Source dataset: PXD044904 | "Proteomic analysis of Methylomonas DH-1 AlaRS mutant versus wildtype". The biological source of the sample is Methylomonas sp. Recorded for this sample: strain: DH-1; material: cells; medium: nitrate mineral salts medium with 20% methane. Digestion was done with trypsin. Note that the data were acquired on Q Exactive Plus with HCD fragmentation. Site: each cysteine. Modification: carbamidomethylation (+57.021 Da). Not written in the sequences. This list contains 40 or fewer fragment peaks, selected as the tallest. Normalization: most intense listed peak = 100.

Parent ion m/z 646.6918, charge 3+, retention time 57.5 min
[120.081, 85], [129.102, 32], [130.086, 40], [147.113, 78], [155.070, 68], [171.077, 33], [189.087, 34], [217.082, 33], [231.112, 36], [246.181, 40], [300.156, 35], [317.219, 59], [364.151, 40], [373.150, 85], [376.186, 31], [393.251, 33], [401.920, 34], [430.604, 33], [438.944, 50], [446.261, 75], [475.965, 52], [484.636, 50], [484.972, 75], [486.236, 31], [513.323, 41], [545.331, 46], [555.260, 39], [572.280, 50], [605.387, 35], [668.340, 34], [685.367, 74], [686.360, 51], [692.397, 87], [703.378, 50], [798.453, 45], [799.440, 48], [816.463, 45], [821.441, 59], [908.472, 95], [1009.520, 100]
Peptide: QFNLSLLITSEFVEAVK, 99%
Modifications: none; Chemical formula: C90H144N20O27; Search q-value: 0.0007; Observed mass: 1937.054 Da; Order not fixed by the main ion series: Q1-L6
What each peak is: 1009.520 = y9, 908.472 = y8, 692.397 = y6, 373.150 = b3-NH3, 120.081 = imm(F), 147.113 = y1, 446.261 = y4, 685.367 = b6-H2O, 317.219 = y3, 821.441 = y7, 703.378 = b6, 572.280 = b5-H2O, 799.440 = b7-NH3, 545.331 = y5, 816.463 = b7, 798.453 = b7-H2O, 130.086 = y1-NH3, 364.151 = int SEF, 246.181 = y2, 300.156 = int VEA, 189.087 = int TS, 171.077 = int TS-H2O, 217.082 = int SE, 129.102 = y1-H2O, 376.186 = int EFV, 486.236 = b4-NH3